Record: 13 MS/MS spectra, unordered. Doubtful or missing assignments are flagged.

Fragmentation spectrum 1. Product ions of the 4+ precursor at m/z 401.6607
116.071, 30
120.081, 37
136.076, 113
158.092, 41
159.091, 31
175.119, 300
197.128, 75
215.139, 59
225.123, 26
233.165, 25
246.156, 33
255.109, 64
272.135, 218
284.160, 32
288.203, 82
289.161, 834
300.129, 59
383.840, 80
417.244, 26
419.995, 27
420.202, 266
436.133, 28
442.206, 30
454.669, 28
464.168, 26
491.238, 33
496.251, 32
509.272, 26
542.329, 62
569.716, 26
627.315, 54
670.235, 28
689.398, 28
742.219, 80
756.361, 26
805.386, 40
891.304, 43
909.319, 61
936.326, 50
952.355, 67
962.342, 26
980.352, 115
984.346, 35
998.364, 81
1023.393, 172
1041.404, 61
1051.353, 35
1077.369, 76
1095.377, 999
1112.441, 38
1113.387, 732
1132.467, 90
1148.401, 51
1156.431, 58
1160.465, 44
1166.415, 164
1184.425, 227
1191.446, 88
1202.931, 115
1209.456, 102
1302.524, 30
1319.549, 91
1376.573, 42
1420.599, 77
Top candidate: ELEDATETADAMNR, carrying a calcium ion in place of two protons (+37.947 Da) at an undetermined site (prob. 0.40)
Identified fragments:
y(1) +R	175.119
y(2) +N	289.161
y(3) +M	420.202
y(4) +A	491.238
b(9)	998.364
b(10) +D	1113.387
b(11) +A	1184.425
y(1)-NH3	158.092
y(2)-NH3	272.135
b(2)-H2O	225.123
b(8)-H2O	909.319
b(9)-H2O	980.352
b(10)-H2O	1095.377
b(11)-H2O	1166.415
a(2)	215.139
a(11)	1156.431

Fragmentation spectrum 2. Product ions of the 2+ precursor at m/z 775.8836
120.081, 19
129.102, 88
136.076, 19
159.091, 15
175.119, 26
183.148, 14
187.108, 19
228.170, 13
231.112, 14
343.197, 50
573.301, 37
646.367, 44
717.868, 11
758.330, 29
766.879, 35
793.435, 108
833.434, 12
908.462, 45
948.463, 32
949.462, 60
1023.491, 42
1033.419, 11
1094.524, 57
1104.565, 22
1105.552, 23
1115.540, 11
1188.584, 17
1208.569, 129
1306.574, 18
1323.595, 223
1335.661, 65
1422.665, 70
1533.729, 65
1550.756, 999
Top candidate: KVN(+0.98)NADDFPNLFR (prob. 0.99)
Modifications: deamidation on N3
Molecular formula: C69H103N19O22
Cleavages seen: 9 of 12
Residues the ladder does not order: P9-F12
Identified fragments:
y(1) +R	175.119
y(5)	646.367
y(6) +F	793.435
y(7) +D	908.462
y(8) +D	1023.491
y(9) +A	1094.524
y(10) +N	1208.569
y(11) +N(+0.98)	1323.595
y(12) +V	1422.665
b(2) +KV	228.170
b(3) +N(+0.98)	343.197
b(7)	758.330
y(11)-NH3	1306.574
precursor-H2O²⁺	766.879
precursor	1550.756
immonium F	120.081

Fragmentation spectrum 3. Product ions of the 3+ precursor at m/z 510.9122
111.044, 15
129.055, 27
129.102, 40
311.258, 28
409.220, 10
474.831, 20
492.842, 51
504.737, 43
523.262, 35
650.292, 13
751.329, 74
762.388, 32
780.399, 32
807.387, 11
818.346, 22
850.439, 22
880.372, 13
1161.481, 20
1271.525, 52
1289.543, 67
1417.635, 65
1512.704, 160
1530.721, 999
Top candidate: LKQVEDEKNSFR and a calcium ion in place of two protons (+37.947 Da), position not fixed by the fragments (prob. 0.90)
Identified fragments:
y(3) +SFR	409.220
y(4) +N	523.262
y(6) +EK	780.399
y(9) +VED(+37.95)	1161.481
y(10) +Q	1289.543
y(11) +K	1417.635
b(6)	751.329
b(7) +E	880.372
b(8)²⁺ +K	504.737
y(6)-H2O	762.388
y(10)-H2O	1271.525
precursor	1530.721

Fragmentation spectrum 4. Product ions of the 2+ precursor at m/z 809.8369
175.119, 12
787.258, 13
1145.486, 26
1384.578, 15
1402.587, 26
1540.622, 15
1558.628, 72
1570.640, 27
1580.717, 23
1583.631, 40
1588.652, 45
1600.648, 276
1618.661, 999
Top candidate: SEQEFQEQLESAR, carrying a calcium ion in place of two protons (+37.947 Da) at an undetermined site (prob. 0.40)
Identified fragments:
y(1) +R	175.119
y(9)	1145.486
y(11) +QE	1402.587
y(11)-H2O	1384.578
precursor	1618.661

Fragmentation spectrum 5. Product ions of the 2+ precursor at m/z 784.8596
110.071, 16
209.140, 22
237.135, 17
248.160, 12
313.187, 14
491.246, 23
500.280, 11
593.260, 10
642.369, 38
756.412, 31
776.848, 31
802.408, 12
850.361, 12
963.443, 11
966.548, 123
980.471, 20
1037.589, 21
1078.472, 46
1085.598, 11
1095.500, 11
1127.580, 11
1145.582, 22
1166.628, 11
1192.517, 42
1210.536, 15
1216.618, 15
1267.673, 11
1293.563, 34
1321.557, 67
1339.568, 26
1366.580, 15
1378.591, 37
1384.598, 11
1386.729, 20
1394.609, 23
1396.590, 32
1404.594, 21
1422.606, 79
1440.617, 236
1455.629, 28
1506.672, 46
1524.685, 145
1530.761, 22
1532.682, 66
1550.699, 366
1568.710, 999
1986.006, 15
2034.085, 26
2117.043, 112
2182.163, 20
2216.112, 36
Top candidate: IAQLEEQLDNETK plus a calcium ion in place of two protons (+37.947 Da), site not determined (prob. 0.40)
Identified fragments:
y(2) +TK	248.160
y(4) +NE	491.246
y(11)	1384.598
y(12) +A	1455.629
b(3) +IAQ	313.187
b(7)	850.361
b(8) +L	963.443
b(9) +D	1078.472
b(10) +N	1192.517
b(11) +E	1321.557
b(12) +T	1422.606
y(11)-H2O	1366.580
b(12)-H2O	1404.594
a(11)	1293.563
a(12)	1394.609
precursor	1568.710

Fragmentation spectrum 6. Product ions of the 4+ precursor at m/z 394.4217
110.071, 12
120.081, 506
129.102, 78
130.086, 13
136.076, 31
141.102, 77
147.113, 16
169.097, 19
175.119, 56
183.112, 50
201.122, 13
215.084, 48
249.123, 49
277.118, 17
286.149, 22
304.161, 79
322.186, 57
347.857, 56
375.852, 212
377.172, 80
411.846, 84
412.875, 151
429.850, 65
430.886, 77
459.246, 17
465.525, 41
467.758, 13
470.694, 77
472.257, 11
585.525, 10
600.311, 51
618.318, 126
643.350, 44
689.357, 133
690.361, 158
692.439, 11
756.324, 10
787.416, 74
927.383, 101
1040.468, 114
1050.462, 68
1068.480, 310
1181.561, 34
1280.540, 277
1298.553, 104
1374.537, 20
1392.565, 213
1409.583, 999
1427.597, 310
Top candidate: FEEEIKAEQEER, carrying a calcium ion in place of two protons (+37.947 Da) at an undetermined site (prob. 0.90)
Identified fragments:
y(1) +R	175.119
y(2) +E	304.161
y(7)	927.383
y(8) +I	1040.468
y(10) +EE	1298.553
y(11) +E	1427.597
b(2) +FE	277.118
y(2)-H2O	286.149
y(10)-H2O	1280.540
y(11)-H2O	1409.583
a(2)	249.123
immonium F	120.081

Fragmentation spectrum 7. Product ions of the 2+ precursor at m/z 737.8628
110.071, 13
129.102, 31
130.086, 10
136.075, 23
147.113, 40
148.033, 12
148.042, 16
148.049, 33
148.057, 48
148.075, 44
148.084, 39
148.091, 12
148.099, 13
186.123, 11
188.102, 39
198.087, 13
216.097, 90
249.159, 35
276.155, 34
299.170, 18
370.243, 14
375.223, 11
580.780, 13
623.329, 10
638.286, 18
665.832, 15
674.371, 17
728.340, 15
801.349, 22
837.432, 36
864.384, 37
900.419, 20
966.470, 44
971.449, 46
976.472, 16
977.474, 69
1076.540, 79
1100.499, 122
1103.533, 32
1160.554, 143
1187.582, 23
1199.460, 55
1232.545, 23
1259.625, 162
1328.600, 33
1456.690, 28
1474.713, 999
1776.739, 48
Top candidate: (+57.02)-SAVGHEYVAEVEK (prob. 0.85)
Modifications: carbamidomethylation on the N-terminus
Molecular formula: C64H99N17O23
Cleavages seen: 12 of 12
Residues the ladder does not order: none
Identified fragments:
y(1) +K	147.113
y(2) +E	276.155
y(3) +V	375.223
y(6) +VAE	674.371
y(7) +Y	837.432
y(8) +E	966.470
y(9) +H	1103.533
y(10) +G	1160.554
y(10)²⁺	580.780
y(11) +V	1259.625
y(12)²⁺ +A	665.832
b(2) +(+57.02)-SA	216.097
b(6)	638.286
b(7) +Y	801.349
b(8) +V	900.419
b(9) +A	971.449
b(10) +E	1100.499
b(12) +VE	1328.600
y(1)-H2O	129.102
y(1)-NH3	130.086
b(2)-H2O	198.087
a(2)	188.102
precursor	1474.713
immonium H	110.071
immonium Y	136.075

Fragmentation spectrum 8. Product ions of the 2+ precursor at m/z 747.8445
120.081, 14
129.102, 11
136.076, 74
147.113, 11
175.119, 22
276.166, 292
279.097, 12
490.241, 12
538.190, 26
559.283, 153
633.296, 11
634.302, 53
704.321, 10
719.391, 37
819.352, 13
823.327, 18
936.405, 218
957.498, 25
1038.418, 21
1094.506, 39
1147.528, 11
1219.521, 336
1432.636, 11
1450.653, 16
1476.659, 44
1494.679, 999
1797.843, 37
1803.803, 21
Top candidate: VWDDGIIDPADTR with a sodium ion in place of a proton (+21.982 Da); the site is not settled (prob. 0.40)
Identified fragments:
y(1) +R	175.119
y(2) +T	276.166
y(5) +PAD	559.283
y(9)	957.498
y(10) +D(+21.98)	1094.506
b(4)	538.190
b(8)	936.405
b(11) +PAD	1219.521
precursor	1494.679

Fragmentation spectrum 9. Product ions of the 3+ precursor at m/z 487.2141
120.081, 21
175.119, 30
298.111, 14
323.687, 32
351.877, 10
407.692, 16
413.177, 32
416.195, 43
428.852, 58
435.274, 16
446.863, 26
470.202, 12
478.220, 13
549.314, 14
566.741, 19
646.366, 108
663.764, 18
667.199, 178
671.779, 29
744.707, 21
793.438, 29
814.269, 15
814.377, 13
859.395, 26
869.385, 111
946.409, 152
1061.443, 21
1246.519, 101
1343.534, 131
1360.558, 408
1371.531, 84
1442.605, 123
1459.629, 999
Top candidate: VNNADDFPNLFR and a calcium ion in place of two protons (+37.947 Da), position not fixed by the fragments (prob. 0.90)
Identified fragments:
y(1) +R	175.119
y(3) +LF	435.274
y(4) +N	549.314
y(5) +P	646.366
y(5)²⁺	323.687
y(6) +F	793.438
y(7) +D(+37.95)	946.409
y(8) +D	1061.443
y(9)²⁺ +A	566.741
y(10) +N	1246.519
y(11) +N	1360.558
b(6)	667.199
b(7) +F	814.269
y(11)-NH3	1343.534
y(11)-H2O²⁺	671.779
precursor	1459.629
immonium F	120.081

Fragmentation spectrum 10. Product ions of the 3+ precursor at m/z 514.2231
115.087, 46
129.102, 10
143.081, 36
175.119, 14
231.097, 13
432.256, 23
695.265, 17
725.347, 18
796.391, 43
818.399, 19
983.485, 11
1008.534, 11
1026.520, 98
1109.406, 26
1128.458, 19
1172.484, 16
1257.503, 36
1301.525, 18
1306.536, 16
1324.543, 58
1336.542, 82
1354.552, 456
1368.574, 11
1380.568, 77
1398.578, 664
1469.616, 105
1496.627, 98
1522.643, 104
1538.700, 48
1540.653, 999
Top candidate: AAPEASGTPSSDAVSR with a calcium ion in place of two protons (+37.947 Da); the site is not settled (prob. 0.40)
Identified fragments:
y(1) +R	175.119
y(4) +AVS	432.256
y(8)	818.399
y(13)	1301.525
y(14) +P	1398.578
y(15) +A	1469.616
b(2) +AA	143.081
b(12)	1109.406
y(14)-H2O	1380.568
a(2)	115.087
precursor	1540.653

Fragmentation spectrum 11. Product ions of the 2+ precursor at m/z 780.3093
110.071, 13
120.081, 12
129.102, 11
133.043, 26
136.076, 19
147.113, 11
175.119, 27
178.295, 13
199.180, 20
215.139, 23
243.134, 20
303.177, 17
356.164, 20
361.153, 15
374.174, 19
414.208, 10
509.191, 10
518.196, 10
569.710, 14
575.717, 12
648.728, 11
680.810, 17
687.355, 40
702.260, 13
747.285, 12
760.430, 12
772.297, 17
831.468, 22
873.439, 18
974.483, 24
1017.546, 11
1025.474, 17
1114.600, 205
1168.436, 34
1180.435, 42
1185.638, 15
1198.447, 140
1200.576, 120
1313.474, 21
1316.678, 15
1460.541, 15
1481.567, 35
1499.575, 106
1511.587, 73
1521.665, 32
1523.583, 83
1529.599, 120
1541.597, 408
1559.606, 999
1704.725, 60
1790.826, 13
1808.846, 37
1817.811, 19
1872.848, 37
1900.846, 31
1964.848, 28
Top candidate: VFDYSEYWEGAR with a calcium ion in place of two protons (+37.947 Da) (unlocalised) (prob. 0.40)
Identified fragments:
y(1) +R	175.119
y(3) +GA	303.177
y(8)²⁺	518.196
y(9) +Y	1198.447
y(10) +D	1313.474
y(11) +F	1460.541
y(4)-H2O	414.208
y(8)-H2O²⁺	509.191
y(9)-H2O	1180.435
y(10)-NH3²⁺	648.728
precursor	1559.606
immonium F	120.081
immonium Y	136.076

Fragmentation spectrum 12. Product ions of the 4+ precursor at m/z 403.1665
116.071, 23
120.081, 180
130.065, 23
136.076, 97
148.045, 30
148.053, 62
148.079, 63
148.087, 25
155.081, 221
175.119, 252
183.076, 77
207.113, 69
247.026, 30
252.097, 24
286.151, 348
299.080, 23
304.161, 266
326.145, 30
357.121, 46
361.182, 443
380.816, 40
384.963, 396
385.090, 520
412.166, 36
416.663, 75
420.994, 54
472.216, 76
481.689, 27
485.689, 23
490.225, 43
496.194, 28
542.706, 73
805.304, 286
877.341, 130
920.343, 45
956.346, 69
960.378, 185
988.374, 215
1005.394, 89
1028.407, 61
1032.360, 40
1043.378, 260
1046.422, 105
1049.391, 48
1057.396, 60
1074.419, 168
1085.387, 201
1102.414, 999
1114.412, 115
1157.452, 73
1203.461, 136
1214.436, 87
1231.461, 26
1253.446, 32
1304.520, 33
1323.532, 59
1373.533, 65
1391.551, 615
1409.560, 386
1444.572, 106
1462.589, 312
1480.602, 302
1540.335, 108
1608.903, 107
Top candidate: EASFEYLQNEGER, carrying a calcium ion in place of two protons (+37.947 Da) at an undetermined site (prob. 0.90)
Identified fragments:
y(1) +R	175.119
y(2) +E	304.161
y(3) +G	361.182
y(4) +E	490.225
y(11)	1409.560
y(12) +A	1480.602
y(2)-H2O	286.151
y(4)-H2O	472.216
y(9)-H2O	1157.452
y(10)-H2O	1304.520
y(11)-H2O	1391.551
y(12)-H2O	1462.589
b(2)-H2O	183.076
b(8)-H2O	988.374
b(9)-H2O	1102.414
b(10)-H2O	1231.461
immonium F	120.081
immonium Y	136.076

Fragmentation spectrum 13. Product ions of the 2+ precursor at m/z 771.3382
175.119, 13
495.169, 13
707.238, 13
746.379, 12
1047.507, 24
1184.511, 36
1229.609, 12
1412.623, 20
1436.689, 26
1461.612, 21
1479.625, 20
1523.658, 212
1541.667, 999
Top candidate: ELDDATEANEGLSR with a sodium ion in place of a proton (+21.982 Da); the site is not settled (prob. 0.40)
Identified fragments:
y(1) +R	175.119
y(7)	746.379
y(10) +ATE	1047.507
y(13) +LD(+21.98)D	1412.623
b(4)	495.169
precursor	1541.667

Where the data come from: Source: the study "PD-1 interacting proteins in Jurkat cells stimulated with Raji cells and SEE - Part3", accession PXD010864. The sample originates from Homo sapiens. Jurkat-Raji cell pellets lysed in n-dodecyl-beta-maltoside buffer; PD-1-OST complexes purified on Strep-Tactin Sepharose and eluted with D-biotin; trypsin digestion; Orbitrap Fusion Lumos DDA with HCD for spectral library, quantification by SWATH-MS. Digestion: trypsin. Instrument used: Orbitrap Fusion Lumos. Fragment m/z values are singly charged equivalents where a charge could be assigned, and as recorded otherwise.